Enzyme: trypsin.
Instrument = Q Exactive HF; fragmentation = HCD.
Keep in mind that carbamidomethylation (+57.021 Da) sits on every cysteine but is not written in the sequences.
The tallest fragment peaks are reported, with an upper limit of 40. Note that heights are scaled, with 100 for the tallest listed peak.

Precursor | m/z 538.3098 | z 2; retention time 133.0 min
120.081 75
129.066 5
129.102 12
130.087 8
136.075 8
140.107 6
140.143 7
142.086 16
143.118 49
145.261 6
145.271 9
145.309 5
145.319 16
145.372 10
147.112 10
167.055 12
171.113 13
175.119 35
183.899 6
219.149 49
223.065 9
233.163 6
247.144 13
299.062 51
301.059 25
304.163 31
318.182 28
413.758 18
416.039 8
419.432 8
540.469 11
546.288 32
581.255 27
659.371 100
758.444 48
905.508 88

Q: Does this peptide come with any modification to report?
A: No modifications to list.

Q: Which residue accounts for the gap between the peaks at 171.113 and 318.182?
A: The gap amounts to 147.069; the matching residue is phenylalanine (F) at residue mass 147.068.

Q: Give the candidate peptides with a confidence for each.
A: AVFVLLEER
Estimated confidence: secure

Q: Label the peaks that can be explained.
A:
* 175.12 = y1
* 304.16 = y2
* 546.29 = y4
* 659.37 = y5
* 758.44 = y6
* 905.51 = y7
* 171.11 = b2
* 318.18 = b3
* 143.12 = a2
* 219.15 = internal VF-CO
* 247.14 = internal VF
* 120.08 = imm. F

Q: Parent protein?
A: Transcription factor E3 (TFE3, P19532), residues 21 to 29.